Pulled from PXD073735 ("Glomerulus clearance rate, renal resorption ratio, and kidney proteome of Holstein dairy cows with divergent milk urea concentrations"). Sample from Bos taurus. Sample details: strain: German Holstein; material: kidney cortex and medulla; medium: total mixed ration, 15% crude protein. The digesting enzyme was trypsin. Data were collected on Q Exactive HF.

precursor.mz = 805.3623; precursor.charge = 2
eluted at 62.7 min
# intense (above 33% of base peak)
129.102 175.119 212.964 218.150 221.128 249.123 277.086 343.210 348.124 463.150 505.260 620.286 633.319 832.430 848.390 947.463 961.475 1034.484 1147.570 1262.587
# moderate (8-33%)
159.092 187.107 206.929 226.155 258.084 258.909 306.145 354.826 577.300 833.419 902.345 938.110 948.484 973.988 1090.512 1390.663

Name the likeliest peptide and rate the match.
M[Oxidation]EADLSDFNIDAPR (99%)

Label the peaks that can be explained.
175.12  y1
343.21  y3
832.43  y7
947.46  y8
1034.48  y9
1147.57  y10
1262.59  y11
277.09  b2
348.12  b3
463.15  b4

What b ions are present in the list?
b2, b3 and b4.

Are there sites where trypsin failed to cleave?
Count: 0.

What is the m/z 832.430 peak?
The signal at m/z 832.430 corresponds to y7, namely the last 7 residues (FNIDAPR), charge 1+.

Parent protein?
Sideroflexin-2 (SFXN2, Q5EA43), residues 1 to 14.